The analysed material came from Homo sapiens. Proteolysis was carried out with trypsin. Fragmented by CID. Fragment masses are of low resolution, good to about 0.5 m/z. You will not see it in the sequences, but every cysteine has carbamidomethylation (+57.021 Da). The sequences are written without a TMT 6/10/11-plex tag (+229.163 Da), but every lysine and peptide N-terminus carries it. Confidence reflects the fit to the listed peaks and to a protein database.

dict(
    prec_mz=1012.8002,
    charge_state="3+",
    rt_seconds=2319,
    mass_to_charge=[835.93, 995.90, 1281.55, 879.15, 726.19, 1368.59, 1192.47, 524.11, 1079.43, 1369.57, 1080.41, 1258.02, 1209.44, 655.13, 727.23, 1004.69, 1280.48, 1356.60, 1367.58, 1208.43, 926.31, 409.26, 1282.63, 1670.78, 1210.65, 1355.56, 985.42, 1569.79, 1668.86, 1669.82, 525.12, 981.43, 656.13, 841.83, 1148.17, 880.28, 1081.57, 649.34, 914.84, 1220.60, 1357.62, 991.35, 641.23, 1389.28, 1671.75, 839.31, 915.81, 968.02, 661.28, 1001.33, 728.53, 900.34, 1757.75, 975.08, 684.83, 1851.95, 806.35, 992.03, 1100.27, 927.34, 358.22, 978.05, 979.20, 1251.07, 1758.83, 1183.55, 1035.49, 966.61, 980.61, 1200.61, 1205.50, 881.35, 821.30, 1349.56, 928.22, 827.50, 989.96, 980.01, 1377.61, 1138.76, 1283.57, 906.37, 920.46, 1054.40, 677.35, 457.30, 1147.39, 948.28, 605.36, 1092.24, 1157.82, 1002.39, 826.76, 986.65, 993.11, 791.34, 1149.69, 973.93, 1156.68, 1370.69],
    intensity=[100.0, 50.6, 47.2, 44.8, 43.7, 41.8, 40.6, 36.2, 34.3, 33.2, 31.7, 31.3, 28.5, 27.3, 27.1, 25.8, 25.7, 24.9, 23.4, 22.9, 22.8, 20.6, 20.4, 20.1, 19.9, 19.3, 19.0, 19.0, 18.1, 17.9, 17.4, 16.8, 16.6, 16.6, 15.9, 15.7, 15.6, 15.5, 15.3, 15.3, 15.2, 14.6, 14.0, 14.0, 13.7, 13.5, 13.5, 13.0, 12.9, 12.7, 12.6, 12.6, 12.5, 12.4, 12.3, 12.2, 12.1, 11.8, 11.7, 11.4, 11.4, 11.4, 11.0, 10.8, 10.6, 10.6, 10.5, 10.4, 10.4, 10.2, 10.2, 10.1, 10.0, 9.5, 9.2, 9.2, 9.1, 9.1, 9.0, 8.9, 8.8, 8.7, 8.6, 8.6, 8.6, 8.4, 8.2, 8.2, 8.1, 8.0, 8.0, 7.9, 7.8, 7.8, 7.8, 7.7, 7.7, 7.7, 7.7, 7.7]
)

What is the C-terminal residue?
The residue is arginine (R).

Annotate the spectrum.
524.11 y4
655.13 y5
661.28 b4
726.19 y6
821.30 y7-H2O
839.31 y7
879.15 b14++ or b6
914.84 y16++
926.31 y8
948.28 b7-H2O
992.03 b16++
1054.40 y9
1079.43 b8 or y19++
1183.55 y10
1208.43 b9
1280.48 y11
1355.56 b10
1367.58 y12

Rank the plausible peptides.
- SEQSSMSIEFGQESPEQSLAMDFSR, 99%